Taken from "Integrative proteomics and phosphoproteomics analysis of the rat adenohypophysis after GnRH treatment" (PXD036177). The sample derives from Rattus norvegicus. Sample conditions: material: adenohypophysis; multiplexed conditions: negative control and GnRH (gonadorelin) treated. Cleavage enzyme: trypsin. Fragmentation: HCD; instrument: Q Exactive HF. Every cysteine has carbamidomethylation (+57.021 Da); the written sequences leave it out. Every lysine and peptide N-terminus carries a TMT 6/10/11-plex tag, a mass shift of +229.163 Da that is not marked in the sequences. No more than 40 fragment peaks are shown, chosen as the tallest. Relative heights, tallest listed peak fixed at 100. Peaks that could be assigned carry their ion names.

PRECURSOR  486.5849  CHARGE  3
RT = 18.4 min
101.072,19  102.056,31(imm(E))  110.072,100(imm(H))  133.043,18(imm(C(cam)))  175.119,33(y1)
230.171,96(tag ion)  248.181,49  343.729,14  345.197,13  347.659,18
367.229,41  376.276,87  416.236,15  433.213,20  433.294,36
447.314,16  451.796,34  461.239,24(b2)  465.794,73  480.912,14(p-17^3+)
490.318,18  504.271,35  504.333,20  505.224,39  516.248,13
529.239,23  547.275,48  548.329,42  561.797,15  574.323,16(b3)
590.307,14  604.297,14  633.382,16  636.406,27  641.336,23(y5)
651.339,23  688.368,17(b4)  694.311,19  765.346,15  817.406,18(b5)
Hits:
- CALNEHSLER (almost certain)
Calculated monoisotopic mass: 1456.7296 Da
Backbone bonds with an ion: 5 of 9
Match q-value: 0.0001
Residues whose order the peaks leave open: C1-A2, H6-E9